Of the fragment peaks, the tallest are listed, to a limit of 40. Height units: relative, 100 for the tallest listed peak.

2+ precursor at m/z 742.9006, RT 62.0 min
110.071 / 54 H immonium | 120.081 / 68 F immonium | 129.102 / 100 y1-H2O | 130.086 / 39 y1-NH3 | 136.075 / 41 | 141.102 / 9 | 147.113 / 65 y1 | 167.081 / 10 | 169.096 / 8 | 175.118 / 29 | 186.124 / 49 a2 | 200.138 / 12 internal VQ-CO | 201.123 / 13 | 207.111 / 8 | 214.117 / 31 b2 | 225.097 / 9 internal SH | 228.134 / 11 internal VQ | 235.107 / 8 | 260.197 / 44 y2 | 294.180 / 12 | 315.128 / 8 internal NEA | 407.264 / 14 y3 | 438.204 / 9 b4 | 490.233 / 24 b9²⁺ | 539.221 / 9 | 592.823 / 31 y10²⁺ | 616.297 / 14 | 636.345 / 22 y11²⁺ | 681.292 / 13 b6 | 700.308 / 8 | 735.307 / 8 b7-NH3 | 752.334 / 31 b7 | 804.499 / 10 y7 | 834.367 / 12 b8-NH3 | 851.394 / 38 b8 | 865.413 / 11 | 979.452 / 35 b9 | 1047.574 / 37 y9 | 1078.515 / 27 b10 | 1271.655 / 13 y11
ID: NVSHNEAVQVFLK (fairly confident, 90%)
Monoisotopic mass: 1483.7783 Da | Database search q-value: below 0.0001 | Source protein: Uncharacterized protein (MEDL_36949, A0A8S3T425) | Position in protein: 78-90 | Neutral mass: 1483.787 Da

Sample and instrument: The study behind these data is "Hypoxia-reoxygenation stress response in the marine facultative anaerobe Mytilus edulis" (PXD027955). The sample is from Mytilus edulis. Conditions of this sample: material: digestive gland mitochondria; extract: phosphoprotein enrichment; treatment: hypoxia-reoxygenation (10 min anoxia, 15 min reoxygenation). The peptides come from proteins digested with trypsin. The mass spectrometer used for acquisition was Q Exactive.